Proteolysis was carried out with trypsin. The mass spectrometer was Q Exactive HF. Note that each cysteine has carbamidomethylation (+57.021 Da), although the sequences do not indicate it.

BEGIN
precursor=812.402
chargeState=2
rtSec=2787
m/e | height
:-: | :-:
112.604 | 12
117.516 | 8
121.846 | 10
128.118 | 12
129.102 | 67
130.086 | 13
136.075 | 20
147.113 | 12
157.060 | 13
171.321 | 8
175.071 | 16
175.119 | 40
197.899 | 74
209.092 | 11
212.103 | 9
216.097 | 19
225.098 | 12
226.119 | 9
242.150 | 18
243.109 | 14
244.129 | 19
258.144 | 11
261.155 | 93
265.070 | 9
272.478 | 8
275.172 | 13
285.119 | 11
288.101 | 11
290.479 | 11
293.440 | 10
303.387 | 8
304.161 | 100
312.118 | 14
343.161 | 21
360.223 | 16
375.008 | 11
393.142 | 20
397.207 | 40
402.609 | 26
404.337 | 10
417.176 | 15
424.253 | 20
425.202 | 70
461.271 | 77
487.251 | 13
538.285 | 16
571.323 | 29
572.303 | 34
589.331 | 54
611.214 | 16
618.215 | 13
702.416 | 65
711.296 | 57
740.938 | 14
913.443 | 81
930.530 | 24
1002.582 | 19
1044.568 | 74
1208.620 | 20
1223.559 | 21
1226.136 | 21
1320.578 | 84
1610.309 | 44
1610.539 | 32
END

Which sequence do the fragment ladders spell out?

Neutral precursor mass: 1622.789 Da, from m/z 812.402 at charge 2+.

Reading the y ions from the C-terminus, with water plus a proton (19.018) as the start:
y1 147.113: +128.095 = K
y2 261.155: +114.042 = N
y3 360.223: +99.068 = V
y4 461.271: +101.048 = T
y5 589.331: +128.060 = Q
y6 702.416: +113.085 = L/I
y8 930.530: +228.114 = a mass that would fit D + L/I, or E + V
y9 1044.568: +114.038 = N
MH+ - last y ion: 579.23 = an unassigned stretch

In the b series, reading runs from the N-terminus and begins at a proton (1.007):
b2 175.071: +174.064 = a mass that would fit S + S
b4 417.176: +242.105 = a mass that would fit N + Q

Across the two ladders, b 417.176 to the complement of y 1044.568: 163.06 = Y

Partial sequence: [174.064 Da][242.105 Da]YN[228.114 Da]LQTVNK. L = Leu or Ile.

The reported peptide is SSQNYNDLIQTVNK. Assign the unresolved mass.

Gap 174.064 -> SS (174.064)
Gap 242.105 -> QN (242.102)
Gap 228.114 -> DL (228.111)
The peptide's calculated mass is 1622.790 Da.

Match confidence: 99%
Assignments:
261.155: y2
461.271: y4
1044.568: y9
129.102: y1-H2O
702.416: y6
589.331: y5
572.303: y5-NH3
571.323: y5-H2O
930.530: y8
343.161: internal NDL
136.075: imm Y
393.142: internal YND
244.129: y2-NH3
175.071: b2
360.223: y3
417.176: b4
157.060: b2-H2O
130.086: y1-NH3
147.113: y1
285.119: b3-H2O